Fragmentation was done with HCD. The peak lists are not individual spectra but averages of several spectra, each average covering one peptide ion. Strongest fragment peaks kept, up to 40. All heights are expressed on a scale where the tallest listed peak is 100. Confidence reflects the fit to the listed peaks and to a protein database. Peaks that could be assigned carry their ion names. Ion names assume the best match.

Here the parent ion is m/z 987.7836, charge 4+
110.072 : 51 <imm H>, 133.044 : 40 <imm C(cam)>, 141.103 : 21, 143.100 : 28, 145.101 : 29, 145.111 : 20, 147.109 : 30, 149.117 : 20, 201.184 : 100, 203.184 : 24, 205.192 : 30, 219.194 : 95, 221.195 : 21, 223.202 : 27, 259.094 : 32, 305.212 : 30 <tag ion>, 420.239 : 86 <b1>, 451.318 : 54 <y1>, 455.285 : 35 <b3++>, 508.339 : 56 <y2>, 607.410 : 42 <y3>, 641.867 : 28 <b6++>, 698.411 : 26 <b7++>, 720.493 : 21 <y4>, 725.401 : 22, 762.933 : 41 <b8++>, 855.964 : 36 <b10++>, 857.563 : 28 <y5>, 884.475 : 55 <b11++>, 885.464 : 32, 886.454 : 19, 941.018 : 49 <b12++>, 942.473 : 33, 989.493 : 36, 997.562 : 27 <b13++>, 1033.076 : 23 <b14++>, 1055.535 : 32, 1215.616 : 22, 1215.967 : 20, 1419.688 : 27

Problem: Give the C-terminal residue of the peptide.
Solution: Lysine (K)

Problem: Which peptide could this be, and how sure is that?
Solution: [iTRAQ8plex]-DGK[iTRAQ8plex]PFELEADGLLAIC[Carbamidomethyl]IQHEMDHLVGK[iTRAQ8plex] 0.99